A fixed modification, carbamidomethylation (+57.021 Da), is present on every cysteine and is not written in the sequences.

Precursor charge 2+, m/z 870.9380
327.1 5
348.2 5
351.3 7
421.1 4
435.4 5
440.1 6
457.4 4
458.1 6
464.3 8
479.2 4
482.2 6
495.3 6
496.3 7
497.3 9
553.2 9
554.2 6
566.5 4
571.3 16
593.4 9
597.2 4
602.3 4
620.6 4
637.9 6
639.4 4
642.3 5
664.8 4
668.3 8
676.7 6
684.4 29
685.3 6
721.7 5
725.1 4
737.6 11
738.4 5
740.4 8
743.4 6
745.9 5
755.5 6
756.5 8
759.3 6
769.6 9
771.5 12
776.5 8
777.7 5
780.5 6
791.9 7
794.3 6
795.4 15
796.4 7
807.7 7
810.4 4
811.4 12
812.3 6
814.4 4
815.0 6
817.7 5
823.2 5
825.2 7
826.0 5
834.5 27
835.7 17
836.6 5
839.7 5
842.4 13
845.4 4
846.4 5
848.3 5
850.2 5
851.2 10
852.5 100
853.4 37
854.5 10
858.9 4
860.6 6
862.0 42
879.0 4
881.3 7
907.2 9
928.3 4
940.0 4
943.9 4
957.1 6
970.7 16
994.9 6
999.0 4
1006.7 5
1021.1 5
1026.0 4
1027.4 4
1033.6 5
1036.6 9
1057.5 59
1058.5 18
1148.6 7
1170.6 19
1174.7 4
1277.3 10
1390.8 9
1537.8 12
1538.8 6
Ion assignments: 351.3 y(3); 464.3 y(4); 553.2 b(6)-H2O; 571.3 b(6); 593.4 y(5); 684.4 b(7); 685.3 b(7) M+1; 743.4 a(8); 756.5 y(6); 771.5 b(8); 852.5 b(9)-H2O; 853.4 b(9)-H2O M+1; 862.0 precursor-H2O++; 1057.5 y(9); 1058.5 y(9) M+1; 1148.6 b(11); 1170.6 y(10); 1390.8 b(13); 1537.8 b(14); 1538.8 b(14) M+1
Best match: [Acetyl]-AEGGTLISVDYEIFGK (firm)
Chemical formula: C79H121N17O27 | Calculated monoisotopic mass: 1739.8618 Da | Precursor error: -0.2 ppm | Cleavages seen: 8 of 15 | Taxon: Equus caballus

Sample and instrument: This sample is of Equus caballus origin. Digestion protease: trypsin. Measurements were performed with Orbitrap Fusion as the instrument. Fragment m/z values are accurate only to about 0.5.